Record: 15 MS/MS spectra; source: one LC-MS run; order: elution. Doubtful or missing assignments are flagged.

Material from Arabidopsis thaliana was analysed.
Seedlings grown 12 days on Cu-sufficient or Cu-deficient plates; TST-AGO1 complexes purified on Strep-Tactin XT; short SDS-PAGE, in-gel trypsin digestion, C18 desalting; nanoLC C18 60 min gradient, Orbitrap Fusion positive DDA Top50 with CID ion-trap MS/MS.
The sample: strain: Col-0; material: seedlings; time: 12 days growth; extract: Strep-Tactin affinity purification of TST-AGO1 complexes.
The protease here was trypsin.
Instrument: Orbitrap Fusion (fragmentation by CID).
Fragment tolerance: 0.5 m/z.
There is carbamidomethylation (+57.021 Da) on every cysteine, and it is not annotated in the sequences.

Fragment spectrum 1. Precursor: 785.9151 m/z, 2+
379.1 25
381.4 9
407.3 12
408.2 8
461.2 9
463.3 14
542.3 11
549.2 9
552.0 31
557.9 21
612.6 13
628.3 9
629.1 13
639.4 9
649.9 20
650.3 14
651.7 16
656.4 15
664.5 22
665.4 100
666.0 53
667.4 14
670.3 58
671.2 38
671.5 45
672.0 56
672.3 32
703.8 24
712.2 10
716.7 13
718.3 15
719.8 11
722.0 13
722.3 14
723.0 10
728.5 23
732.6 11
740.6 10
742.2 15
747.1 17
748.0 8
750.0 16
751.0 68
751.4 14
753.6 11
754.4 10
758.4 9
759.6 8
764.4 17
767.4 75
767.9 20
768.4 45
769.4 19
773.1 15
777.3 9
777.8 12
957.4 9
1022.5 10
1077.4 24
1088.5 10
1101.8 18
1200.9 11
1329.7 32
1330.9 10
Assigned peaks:
549.2,y5 or b5-H2O
664.5,y6
665.4,y12++
777.3,p-H2O++
1022.5,b9
1101.8,y10
1329.7,y12
Putative IDs: {"IQPMPKPDDTVTTK": "90%"}

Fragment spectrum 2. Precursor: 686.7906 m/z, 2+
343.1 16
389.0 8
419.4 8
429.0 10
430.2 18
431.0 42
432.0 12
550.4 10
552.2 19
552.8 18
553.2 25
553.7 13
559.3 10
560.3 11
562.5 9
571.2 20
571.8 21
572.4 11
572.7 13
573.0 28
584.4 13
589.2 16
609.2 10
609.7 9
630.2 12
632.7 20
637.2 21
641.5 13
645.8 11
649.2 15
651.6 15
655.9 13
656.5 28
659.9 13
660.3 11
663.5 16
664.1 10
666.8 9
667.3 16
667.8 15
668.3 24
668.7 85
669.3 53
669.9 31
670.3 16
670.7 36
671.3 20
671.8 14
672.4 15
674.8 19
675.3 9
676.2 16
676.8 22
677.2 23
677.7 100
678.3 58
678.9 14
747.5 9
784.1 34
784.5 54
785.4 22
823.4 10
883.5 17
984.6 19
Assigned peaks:
389.0,b4
571.2,b6-H2O
589.2,b6
637.2,y6
677.7,p-H2O++
784.5,y7
785.4,y7 iso1
883.5,y8
984.6,y9
Putative IDs: {"DDGTTVFTGGCDK": "90%"}

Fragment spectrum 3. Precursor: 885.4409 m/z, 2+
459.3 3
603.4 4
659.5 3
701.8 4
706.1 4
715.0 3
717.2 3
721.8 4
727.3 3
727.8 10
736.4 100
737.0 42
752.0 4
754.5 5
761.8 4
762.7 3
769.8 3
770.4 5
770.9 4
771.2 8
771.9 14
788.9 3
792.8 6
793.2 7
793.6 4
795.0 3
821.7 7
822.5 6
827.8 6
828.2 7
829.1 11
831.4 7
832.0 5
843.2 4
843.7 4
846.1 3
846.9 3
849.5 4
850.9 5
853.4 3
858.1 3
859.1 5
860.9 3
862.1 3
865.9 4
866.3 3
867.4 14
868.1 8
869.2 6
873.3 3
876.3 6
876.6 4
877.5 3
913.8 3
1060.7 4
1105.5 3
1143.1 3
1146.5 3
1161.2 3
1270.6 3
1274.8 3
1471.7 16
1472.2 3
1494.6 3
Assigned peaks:
603.4,y5
727.8,y15-H2O++ or y15-NH3++
736.4,y15++
1146.5,y11
1471.7,y15
1494.6,b16
Putative IDs: {"GQIPGGNSNGDAVVEVEK": "90%"}

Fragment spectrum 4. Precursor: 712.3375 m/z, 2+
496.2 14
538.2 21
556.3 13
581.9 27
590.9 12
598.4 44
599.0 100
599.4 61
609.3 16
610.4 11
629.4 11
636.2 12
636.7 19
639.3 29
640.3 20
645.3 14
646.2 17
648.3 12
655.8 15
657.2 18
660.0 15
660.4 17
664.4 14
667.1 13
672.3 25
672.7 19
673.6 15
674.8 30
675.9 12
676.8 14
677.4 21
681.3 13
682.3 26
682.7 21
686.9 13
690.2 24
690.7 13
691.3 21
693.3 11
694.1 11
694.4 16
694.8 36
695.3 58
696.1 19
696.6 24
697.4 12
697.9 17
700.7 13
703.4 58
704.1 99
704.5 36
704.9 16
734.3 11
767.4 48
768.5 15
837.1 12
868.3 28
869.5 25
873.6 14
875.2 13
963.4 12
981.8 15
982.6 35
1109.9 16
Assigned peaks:
639.3,b6
672.3,y6
703.4,p-H2O++
734.3,b7-H2O
Putative IDs: {"SYGEDSLPEEAVK": "60%"}

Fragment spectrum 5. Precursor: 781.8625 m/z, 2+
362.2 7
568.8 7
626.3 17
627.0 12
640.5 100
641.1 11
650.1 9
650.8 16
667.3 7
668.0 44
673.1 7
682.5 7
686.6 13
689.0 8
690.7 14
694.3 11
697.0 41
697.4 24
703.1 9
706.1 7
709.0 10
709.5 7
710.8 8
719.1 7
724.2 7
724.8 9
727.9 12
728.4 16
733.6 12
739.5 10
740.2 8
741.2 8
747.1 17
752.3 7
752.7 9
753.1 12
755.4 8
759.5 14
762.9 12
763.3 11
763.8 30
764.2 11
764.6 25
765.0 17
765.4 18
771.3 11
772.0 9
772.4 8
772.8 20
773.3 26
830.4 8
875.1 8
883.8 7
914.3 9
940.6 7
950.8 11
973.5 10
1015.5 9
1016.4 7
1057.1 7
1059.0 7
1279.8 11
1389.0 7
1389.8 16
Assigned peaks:
686.6,y6
689.0,y14++
733.6,b8
773.3,p-H2O++
830.4,y8
1389.0,b15
Putative IDs: {"DAEADGSSGSPMALVR": "90%"}

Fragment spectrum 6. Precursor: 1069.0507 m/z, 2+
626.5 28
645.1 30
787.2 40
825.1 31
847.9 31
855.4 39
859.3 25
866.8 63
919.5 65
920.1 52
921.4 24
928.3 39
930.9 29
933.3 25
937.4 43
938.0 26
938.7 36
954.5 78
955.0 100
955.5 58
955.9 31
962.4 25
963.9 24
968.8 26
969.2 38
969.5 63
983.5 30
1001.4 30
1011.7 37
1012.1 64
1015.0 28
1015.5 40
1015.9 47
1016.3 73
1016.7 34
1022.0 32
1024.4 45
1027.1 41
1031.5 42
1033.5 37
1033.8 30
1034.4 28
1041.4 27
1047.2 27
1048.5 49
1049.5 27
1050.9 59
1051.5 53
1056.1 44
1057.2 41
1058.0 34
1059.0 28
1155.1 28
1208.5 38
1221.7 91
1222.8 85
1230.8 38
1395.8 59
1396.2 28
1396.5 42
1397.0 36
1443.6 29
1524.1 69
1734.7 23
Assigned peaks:
919.5,y16++
969.2,y17++
1011.7,y8
1221.7,y10
1222.8,y10 iso1
1395.8,y12
Putative IDs: {"TVVEGQQSSPILMESFEKK": "90%"}

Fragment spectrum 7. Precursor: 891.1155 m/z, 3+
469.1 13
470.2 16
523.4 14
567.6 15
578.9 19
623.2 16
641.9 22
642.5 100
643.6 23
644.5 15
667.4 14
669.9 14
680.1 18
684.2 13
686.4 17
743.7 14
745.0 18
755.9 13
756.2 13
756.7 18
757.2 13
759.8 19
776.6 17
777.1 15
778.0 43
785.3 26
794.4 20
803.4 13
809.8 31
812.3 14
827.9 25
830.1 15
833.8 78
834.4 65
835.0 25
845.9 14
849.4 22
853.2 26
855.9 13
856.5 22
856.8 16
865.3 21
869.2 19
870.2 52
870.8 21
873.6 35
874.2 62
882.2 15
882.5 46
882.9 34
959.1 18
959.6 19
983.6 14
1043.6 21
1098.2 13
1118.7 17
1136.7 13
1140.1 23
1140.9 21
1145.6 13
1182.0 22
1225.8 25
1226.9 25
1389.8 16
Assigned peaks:
567.6,y5
641.9,b12++
756.7,b7
809.8,b22+++
830.1,y15++
865.3,b16-H2O++
874.2,b16++
1140.1,y10
1140.9,y10 iso1
1182.0,y21++
1389.8,y12
Putative IDs: {"TAHEM[Oxidation]GIPCVAVYSTIDKDALHVK": "99%"}

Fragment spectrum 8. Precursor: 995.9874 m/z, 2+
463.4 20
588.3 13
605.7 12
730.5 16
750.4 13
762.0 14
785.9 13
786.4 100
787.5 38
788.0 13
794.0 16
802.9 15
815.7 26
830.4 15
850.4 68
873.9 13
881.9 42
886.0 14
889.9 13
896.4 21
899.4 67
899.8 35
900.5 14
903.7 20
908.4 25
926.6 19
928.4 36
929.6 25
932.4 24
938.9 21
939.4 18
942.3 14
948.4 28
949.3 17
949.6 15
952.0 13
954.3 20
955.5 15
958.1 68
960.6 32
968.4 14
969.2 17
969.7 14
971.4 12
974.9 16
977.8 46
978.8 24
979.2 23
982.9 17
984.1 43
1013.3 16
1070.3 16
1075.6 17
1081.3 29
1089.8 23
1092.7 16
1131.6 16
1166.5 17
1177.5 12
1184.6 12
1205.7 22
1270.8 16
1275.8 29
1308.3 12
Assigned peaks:
588.3,y5
786.4,y7
787.5,y7 iso1
830.4,b8
896.4,y16++
899.4,y8
1075.6,b10-NH3
1092.7,b10
1205.7,b11
Putative IDs: {"QANPSFNAYVLPTPNDSR": "60%", "LQNNRWSDSPRAYNNR": "5%"}

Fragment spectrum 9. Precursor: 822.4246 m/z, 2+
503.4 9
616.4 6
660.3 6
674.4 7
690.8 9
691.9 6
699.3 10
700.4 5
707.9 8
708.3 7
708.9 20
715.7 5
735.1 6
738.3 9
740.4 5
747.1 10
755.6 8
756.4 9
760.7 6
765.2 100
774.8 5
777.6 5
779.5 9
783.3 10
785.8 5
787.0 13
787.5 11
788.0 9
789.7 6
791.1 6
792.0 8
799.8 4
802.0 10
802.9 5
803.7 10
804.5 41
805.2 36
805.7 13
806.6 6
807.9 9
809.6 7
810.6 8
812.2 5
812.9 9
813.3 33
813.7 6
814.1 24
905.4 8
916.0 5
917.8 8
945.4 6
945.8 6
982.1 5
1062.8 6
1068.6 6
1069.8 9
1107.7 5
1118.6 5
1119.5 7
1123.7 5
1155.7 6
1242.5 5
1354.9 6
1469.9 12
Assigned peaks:
674.4,y6
699.3,b6
700.4,b6 iso1
765.2,y14++
787.5,y7
813.3,p-H2O++
1469.9,b14
Putative IDs: {"DRNSPESAIISAIDR": "90%"}

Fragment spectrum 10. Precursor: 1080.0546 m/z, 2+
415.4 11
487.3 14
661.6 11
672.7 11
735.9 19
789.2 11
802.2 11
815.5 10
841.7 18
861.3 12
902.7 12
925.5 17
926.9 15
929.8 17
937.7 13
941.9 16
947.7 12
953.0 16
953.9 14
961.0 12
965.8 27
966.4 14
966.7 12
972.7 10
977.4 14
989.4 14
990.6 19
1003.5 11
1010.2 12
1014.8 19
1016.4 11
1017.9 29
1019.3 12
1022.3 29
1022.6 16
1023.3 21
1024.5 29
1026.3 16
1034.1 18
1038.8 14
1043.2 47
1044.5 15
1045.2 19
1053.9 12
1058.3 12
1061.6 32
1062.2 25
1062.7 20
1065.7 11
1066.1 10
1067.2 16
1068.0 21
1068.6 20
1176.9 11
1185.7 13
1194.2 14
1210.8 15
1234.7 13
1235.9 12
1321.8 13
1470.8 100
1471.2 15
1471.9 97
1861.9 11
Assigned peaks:
487.3,y5
661.6,a6
735.9,y13++
925.5,y8
989.4,b9-NH3
1044.5,y18++
1210.8,y11
1234.7,b11
1235.9,b11 iso1
1470.8,y13
Putative IDs: {"AKVNYLPYGIDYFQGPTGR": "90%"}

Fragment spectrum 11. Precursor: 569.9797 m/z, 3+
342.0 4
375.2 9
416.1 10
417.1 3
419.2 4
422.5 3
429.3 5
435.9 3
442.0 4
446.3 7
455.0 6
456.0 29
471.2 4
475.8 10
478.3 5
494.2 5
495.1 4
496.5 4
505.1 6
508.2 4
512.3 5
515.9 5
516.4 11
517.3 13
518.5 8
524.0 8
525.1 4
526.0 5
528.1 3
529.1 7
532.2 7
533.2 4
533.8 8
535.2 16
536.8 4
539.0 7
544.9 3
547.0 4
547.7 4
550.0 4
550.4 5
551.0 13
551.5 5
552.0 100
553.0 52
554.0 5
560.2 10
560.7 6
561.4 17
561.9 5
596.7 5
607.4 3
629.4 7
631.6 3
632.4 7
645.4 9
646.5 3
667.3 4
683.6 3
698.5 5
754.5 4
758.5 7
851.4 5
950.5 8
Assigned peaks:
375.2,y3
446.3,y4
475.8,b9++
517.3,y5
645.4,y6
646.5,y6 iso1
754.5,y14++
758.5,y7
851.4,b8
950.5,b9
Putative IDs: {"ISYATSLDVLQAAVEK": "90%"}

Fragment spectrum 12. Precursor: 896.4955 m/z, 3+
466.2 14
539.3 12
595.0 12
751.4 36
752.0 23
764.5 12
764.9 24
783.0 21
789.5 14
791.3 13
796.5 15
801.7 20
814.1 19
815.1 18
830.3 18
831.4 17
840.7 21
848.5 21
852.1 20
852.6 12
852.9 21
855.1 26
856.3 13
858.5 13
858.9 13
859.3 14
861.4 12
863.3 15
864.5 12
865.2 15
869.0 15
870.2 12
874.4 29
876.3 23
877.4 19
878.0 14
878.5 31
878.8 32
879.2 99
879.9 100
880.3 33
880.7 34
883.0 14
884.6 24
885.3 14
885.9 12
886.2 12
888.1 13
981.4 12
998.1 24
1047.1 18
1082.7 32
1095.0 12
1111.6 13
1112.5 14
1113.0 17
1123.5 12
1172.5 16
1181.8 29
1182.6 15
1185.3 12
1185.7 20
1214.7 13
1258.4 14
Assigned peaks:
466.2,y4
751.4,y7
796.5,b8
861.4,y8-H2O
879.2,y8
1047.1,b20++
1111.6,b21++
1185.3,b22++
Putative IDs: {"NLVVVSSPDLTKEVLLTQGVEFGSR": "90%"}

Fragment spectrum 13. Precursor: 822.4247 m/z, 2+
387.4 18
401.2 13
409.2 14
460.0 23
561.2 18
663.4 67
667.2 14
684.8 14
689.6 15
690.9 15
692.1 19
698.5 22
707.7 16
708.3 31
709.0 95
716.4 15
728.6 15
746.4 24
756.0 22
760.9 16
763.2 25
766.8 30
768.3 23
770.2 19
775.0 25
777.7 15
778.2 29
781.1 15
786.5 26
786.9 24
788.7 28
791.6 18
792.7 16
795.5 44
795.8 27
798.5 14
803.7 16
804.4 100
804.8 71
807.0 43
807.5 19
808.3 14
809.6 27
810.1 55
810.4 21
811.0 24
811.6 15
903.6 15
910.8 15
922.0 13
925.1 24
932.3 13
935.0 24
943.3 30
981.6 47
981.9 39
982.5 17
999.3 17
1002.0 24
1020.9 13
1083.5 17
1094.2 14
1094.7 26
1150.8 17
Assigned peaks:
387.4,b4
663.4,b6
716.4,b7-H2O
795.5,y7
981.6,y9
1083.5,b10
1094.7,y10
Putative IDs: {"TGDLYIADAYMGLLK": "90%"}

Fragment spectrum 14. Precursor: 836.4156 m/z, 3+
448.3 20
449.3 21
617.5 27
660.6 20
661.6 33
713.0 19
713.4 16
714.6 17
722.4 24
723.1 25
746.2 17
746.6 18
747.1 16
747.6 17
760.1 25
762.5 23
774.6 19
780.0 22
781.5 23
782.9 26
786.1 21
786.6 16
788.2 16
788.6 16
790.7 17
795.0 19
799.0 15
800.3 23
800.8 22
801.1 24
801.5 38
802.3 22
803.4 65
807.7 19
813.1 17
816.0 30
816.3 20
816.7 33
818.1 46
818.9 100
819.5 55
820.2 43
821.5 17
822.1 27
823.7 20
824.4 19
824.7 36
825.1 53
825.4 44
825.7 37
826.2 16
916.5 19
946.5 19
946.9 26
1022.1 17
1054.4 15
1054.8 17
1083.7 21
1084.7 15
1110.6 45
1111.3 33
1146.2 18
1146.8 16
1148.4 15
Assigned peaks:
448.3,y4
713.0,y13++
762.5,y14++
786.1,b15++
818.9,y15++
1022.1,y19++
1083.7,b10
1084.7,b10 iso1
Putative IDs: {"AFFVFGDSLVDSGNNNYLVTTAR": "90%"}

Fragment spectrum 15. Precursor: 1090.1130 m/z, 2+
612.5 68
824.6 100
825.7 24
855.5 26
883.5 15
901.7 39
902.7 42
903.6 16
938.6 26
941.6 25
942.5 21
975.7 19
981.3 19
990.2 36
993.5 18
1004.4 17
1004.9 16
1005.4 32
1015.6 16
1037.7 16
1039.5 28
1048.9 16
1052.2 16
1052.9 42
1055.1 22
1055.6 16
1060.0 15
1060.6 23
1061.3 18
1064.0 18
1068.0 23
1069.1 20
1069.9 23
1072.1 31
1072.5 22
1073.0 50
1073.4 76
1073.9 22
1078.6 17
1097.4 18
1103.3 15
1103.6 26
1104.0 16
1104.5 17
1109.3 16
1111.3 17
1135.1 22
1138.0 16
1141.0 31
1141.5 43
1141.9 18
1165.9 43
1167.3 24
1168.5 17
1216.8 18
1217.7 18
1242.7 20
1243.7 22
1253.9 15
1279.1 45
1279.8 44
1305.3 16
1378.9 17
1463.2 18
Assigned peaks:
612.5,y5
824.6,y7
825.7,y7 iso1
883.5,b10-H2O
901.7,b10
1165.9,y10
1242.7,b13
1279.1,y11
Putative IDs: {"GGSPGDLFAVIEVIPDPVLKR": "90%"}